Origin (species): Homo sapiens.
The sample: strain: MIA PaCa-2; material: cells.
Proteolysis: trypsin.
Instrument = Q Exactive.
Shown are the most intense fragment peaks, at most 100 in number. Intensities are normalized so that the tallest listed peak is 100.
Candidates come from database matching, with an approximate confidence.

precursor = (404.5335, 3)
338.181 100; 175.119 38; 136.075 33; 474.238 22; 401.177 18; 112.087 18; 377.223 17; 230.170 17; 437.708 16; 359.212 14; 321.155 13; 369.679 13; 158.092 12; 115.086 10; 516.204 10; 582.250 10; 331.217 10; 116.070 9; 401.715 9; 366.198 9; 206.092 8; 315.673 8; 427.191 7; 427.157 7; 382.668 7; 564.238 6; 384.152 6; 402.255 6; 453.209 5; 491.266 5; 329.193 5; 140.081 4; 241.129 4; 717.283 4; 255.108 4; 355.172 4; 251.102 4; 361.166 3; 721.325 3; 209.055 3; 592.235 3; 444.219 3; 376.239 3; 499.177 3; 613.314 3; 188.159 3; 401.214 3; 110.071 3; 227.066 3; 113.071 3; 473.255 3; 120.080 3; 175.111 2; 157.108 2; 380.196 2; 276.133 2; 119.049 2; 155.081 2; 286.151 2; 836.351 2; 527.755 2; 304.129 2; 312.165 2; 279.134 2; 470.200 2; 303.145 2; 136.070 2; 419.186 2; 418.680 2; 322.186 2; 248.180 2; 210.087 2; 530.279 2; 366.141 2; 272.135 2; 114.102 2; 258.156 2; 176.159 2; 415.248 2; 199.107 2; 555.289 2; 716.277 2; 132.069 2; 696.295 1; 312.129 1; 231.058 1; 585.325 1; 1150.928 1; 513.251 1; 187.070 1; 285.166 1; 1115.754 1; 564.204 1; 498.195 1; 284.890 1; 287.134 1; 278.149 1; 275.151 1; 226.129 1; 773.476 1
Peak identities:
mz,ion
112.087,R-NH3 immonium
136.075,Y immonium
157.108,y1-H2O
158.092,y1-NH3
175.119,y1
230.170,cleaved tag
258.156,internal RE-CO
272.135,internal N[Deamidated]R
286.151,internal RE
315.673,b3++
321.155,y2-NH3
331.217,a1
338.181,y2
359.212,b1
361.166,y5-NH3++
369.679,y5++
380.196,b4++
401.177,internal N[Deamidated]RE
418.680,y6-NH3++
419.186,y6-NH3++ M+1
427.191,y6++
437.708,b5++
453.209,y3
474.238,b2
516.204,internal N[Deamidated]RED
564.238,y4-H2O
582.250,y4
613.314,b3-NH3
721.325,y5-NH3
836.351,y6-NH3
Interpretation: [TMT6plex]-EN[Deamidated]REDYR (0.99)
Modifications: a TMT 6/10/11-plex tag on the N-terminus and deamidation on N2
Mass error: +0.5 ppm
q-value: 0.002
Neutral mass: 1210.579 Da
Order taken from the database: none